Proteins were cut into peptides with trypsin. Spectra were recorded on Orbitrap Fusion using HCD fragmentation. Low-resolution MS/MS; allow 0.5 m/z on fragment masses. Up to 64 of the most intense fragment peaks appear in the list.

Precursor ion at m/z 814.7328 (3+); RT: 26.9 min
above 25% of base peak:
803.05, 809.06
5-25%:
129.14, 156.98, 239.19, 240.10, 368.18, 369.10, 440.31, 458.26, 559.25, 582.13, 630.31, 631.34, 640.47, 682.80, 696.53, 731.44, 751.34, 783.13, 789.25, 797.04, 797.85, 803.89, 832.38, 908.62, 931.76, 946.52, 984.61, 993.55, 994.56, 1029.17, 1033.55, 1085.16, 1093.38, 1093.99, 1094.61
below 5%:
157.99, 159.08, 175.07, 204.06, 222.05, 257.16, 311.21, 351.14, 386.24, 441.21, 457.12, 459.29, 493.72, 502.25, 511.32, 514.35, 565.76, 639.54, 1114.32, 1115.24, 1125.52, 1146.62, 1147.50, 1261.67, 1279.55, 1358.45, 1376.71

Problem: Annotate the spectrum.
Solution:
mz,ion
175.07,y1 +R
458.26,y4 +PSV
559.25,y5 +T
630.31,y6 +A
731.44,y7 +T
832.38,y8 +T
946.52,y9 +N
1033.55,y10 +S
1146.62,y11 +L
1261.67,y12 +D
1376.71,y13 +D
908.62,y17++
993.55,y19++ +GL
1029.17,y20++ +A
1093.99,y21++ +E
129.14,b2++ +QK
386.24,b3 +E
457.12,b4 +A
514.35,b5 +G
1085.16,b21++
239.19,b2-H2O
368.18,b3-H2O
1279.55,b12-NH3
797.04,b15-H2O++
1125.52,b22-H2O++
984.61,y19-H2O++ or b19-NH3++
809.06,parent-H2O+++
459.29,y4 M+1
1147.50,y11 M+1

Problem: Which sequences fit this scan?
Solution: QKEAGLSQSHDDLSNTTATPSVR (99%)

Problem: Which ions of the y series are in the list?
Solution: y1, y4, y5, y6, y7, y8, y9, y10, y11, y12, y13, y17, y19, y20 and y21.

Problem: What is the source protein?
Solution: Phospholipid transfer protein C2CD2L (C2cd2l, Q80X80), residues 654 to 676; it is shared, with other genes numbering 1.

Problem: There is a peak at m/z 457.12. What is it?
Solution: m/z 457.12 corresponds to b4, i.e. the first 4 residues (QKEA), charge 1+.

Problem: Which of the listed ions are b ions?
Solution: b2, b3, b4, b5 and b21.